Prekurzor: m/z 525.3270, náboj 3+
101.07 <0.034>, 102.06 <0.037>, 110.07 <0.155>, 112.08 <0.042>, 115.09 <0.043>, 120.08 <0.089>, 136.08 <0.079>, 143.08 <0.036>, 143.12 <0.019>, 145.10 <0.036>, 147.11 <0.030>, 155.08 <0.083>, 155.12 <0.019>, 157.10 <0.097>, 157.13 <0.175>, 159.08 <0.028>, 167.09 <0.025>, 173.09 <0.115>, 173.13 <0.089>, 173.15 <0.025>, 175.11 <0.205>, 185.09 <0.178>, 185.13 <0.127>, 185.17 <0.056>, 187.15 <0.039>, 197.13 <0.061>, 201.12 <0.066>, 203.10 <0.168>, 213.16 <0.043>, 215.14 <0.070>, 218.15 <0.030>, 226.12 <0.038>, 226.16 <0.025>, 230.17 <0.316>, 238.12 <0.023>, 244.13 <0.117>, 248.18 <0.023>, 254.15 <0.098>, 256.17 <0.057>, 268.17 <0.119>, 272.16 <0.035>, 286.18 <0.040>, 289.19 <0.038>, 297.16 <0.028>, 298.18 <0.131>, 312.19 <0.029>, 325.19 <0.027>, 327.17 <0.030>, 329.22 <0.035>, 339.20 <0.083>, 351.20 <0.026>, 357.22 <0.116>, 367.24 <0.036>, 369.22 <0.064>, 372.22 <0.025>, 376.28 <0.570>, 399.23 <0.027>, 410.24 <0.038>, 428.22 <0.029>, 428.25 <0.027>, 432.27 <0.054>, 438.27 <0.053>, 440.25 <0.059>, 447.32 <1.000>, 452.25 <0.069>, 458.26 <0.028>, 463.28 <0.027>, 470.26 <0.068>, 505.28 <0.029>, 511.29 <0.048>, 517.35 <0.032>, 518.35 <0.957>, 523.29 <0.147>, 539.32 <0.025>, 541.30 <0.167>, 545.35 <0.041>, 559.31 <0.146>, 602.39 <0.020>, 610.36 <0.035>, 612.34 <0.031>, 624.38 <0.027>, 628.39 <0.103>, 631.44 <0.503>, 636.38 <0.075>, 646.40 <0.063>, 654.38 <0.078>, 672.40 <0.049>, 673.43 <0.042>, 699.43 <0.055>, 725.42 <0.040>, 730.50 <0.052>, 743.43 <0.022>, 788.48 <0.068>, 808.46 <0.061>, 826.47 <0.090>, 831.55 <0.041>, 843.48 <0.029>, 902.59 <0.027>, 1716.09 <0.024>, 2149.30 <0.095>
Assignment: TTLTAAIATVLAAK(+229.16) [0.99]
Modifications: a TMT 6/10/11-plex tag on K14; Elemental formula: C68[13C]4H129N16[15N]O21; Calculated monoisotopic mass: 1572.9653 Da; Precursor error: -3.9 ppm; Intensity explained: 71%; Bonds covered: 9 of 13; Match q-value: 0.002
Assigned peaks:
y2: 447.32
y3: 518.35
y1: 376.28
y4: 631.44
whole tag: 230.17
a2: 175.11
b2-H2O: 185.09
internal AI-CO: 157.13
b2: 203.10
b6-H2O: 541.30
b6: 559.31
b3-H2O: 298.18
internal AI: 185.13
internal LTA-H2O: 268.17
internal TAA: 244.13
internal LTAA: 357.22
internal TA: 173.09
internal ATV-H2O: 254.15
b9-H2O: 826.47
internal TV-CO: 173.13
internal TA-H2O: 155.08
b7-H2O: 654.38
internal TL: 215.14
b5-H2O: 470.26
internal TV: 201.12
internal TL-H2O: 197.13
internal AAI: 256.17
internal VL-CO: 185.17
y5: 730.50
b7: 672.40
internal VL: 213.16
internal AA-CO: 115.09
y6: 831.55
b8-H2O: 725.42
internal LTA: 286.18
internal TL-CO: 187.15
internal TAA-H2O: 226.12
internal AA: 143.08
internal TA-CO: 145.10
internal ATV: 272.16
b4-H2O: 399.23
y7: 902.59
b8: 743.43

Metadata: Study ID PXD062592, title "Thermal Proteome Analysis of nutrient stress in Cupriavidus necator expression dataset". Taxon: Cupriavidus necator H16. Sample details: strain: H16; material: cells. enzyme=trypsin. Tandem mass spectra were obtained on Q Exactive. Charge deconvolution was applied to those fragments whose charge was readable.